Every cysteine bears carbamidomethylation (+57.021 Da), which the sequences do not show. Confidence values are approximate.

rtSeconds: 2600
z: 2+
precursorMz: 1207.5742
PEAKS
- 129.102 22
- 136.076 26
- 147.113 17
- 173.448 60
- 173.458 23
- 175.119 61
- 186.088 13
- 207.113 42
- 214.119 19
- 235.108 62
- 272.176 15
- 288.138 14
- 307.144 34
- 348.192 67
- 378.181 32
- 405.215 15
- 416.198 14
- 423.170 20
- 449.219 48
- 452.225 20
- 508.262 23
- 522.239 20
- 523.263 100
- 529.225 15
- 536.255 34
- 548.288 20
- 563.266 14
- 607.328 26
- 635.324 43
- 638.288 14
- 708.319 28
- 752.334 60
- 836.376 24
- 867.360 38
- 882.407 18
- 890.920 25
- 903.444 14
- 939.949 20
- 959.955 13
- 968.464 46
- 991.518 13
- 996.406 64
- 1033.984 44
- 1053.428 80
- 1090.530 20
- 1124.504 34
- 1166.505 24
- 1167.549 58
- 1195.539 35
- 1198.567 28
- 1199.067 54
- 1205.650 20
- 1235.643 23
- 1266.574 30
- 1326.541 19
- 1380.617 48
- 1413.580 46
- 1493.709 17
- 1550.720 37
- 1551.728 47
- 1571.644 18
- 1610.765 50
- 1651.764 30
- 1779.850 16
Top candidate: AYIMGVQTGLNAAKEDNDAYNR
Reliability: very strong, 99%
Modified residues: none; Calculated monoisotopic mass: 2413.1332 Da; Precursor mass error: +0.3 ppm; Matched intensity: 60%; Cleavages seen: 19 of 21; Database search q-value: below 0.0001; Neutral mass: 2413.134 Da; Stretches of unproven order: A1-Y2, Y20-N21
Assigned peaks: 136.076: imm(Y); 175.119: y1; 186.088: int NA; 207.113: a2; 235.108: b2; 288.138: int MGV; 348.192: b3; 416.198: int MGVQ; 452.225: y3; 508.262: a5; 523.263: y4; 536.255: b5; 607.328: a6; 635.324: b6; 638.288: y5; 752.334: y6; 867.360: y7; 903.444: b9-H2O; 939.949: y17++; 959.955: y18-NH3++; 968.464: y18++; 996.406: y8; 1033.984: y19++; 1090.530: y20++; 1124.504: y9; 1195.539: y10; 1198.567: prec-H2O++; 1199.067: prec-NH3++; 1266.574: y11; 1380.617: y12; 1493.709: y13; 1550.720: y14; 1551.728: y14 isotope; 1651.764: y15

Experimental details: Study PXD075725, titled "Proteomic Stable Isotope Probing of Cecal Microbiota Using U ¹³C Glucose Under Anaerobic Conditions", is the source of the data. Recorded for this sample: organism: mouse cecal microbiota; treatment: 100% U-13C glucose labelling; medium: deoxygenated M9 medium with 0.3 g/L sodium thioglycolate; setting: anaerobic incubation. Protease used: trypsin. How were the spectra acquired? On Orbitrap Fusion Lumos, using HCD.